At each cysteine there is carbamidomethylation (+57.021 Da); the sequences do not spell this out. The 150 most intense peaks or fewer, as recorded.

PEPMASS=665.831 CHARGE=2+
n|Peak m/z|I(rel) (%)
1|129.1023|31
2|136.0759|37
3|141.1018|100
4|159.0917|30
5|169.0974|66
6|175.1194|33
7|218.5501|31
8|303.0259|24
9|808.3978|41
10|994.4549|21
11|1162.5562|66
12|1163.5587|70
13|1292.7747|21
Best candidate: APPAWSFSPQSR
Match confidence: probable, 90%
Cleavages seen: 3 of 11
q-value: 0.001
Source protein: Peptidase S53 domain-containing protein (PROFUN_15294, A0A2P6MMB1)
Species: Planoprotostelium fungivorum
Observed mass: 1329.647 Da
Order not fixed by the main ion series: A1-P2, P3-W5, S6-S11
Fragment annotation:
y1 +R: 175.1194
y7: 808.3978
y10 +PAW: 1162.5562
b2 +AP: 169.0974
a2: 141.1018
imm W: 159.0917
y10 isotope: 1163.5587

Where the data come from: The study's record names Lodderomyces parapsilosis and Planoprotostelium fungivorum. Sample details: material: amoeba trophozoite cytoplasmic granules; medium: 2 mM phosphate buffer with Candida parapsilosis as food; extract: 2% acetic acid extract of membrane pellet, 10 kDa concentrated. The protease used was trypsin. The instrument in this experiment was Q Exactive HF.